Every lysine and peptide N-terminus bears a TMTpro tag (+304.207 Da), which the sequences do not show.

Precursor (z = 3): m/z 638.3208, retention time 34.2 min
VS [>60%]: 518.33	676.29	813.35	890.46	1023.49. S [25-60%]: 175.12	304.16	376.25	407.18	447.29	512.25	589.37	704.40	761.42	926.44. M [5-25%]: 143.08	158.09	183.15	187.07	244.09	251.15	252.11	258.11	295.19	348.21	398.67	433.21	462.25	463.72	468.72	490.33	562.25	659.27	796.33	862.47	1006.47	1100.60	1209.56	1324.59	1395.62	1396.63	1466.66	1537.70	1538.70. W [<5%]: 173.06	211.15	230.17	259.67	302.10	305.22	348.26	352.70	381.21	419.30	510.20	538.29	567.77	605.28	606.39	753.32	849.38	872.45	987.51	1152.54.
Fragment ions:
ion	m/z
int AA	143.08
y1-NH3	158.09
int DG	173.06
y1	175.12
int PL-CO	183.15
int AD	187.07
int PL	211.15
int NE	244.09
int LH	251.15
int HN	252.11
int AAD	258.11
int DGE	302.10
y2	304.16
whole tag	305.22
int PLH	348.21
a1	348.26
b1	376.25
y6-NH3^2	398.67
y6^2	407.18
a2	419.30
y3	433.21
b2	447.29
int PLHN	462.25
y7^2	463.72
a3	490.33
int HNEE	510.20
y8^2	512.25
b3	518.33
y4	562.25
y9-H2O^2	567.77
b4	589.37
y10^2	605.28
y5-NH3	659.27
y5	676.29
b5	704.40
b6	761.42
y6-NH3	796.33
y6	813.35
a7	862.47
b7-H2O	872.45
b7	890.46
y7	926.44
b8	987.51
y8-NH3	1006.47
y8	1023.49
b9	1100.60
y9	1152.54
y10	1209.56
y11	1324.59
y12	1395.62
y12 M+1	1396.63
y13	1466.66
y14	1537.70
y14 M+1	1538.70
Sequence: AAAADGEPLHNEEER
How sure: 99%
Also possible: none
PTMs: only the fixed ones | Calculated monoisotopic mass: 1911.9247 Da | Taxon: Mus musculus | Order not shown by the fragments: none

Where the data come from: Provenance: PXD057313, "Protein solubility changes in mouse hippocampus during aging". Material from Mus musculus was analysed. Recorded for this sample: run type: fraction series; material: hippocampus; fraction: 7. Digestion enzyme: trypsin. Run on Orbitrap Exploris 480, fragmented with HCD.